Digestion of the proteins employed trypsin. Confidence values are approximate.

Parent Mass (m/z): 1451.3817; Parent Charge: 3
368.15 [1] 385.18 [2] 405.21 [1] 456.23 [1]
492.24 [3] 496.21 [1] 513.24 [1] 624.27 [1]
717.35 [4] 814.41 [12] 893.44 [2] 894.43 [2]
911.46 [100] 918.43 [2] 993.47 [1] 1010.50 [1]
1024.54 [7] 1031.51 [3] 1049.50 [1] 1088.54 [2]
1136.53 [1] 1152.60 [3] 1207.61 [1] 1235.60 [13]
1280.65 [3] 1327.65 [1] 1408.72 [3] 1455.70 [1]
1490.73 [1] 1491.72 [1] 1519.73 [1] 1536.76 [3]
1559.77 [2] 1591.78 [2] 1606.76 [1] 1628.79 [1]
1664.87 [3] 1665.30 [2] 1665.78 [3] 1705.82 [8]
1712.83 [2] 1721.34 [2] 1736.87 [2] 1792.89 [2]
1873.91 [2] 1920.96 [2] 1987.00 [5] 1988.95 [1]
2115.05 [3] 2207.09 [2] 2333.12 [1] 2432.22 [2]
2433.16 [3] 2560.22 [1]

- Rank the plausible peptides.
  VSPEDAYRLGFPGTTNPAIQSMVQQQQQQQLPPPQSETR
ID confidence: 99%
Runners-up: none

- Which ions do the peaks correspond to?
  385.18 is internal QQQ | 405.21 is y3 | 456.23 is y8 2+ | 492.24 is y4 | 513.24 is internal QQQQ | 717.35 is y6 | 814.41 is y7 | 893.44 is y8-H2O | 894.43 is y8-NH3 | 911.46 is y8 | 918.43 is b8 | 1024.54 is y9 | 1031.51 is b9 | 1088.54 is b10 | 1152.60 is y10 | 1207.61 is a11 | 1235.60 is b11 | 1280.65 is y11 | 1408.72 is y12 | 1490.73 is b14 | 1491.72 is b14 13C | 1536.76 is y13 | 1591.78 is b15 | 1705.82 is b16 | 1712.83 is b31-NH3 2+ | 1721.34 is b31 2+ | 1792.89 is y15 | 1873.91 is b18 | 1920.96 is y16 | 1987.00 is b19 | 2115.05 is b20 | 2333.12 is b22

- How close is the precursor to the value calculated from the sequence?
  Against the calculated m/z of 1451.3837, the error is -1.3 ppm.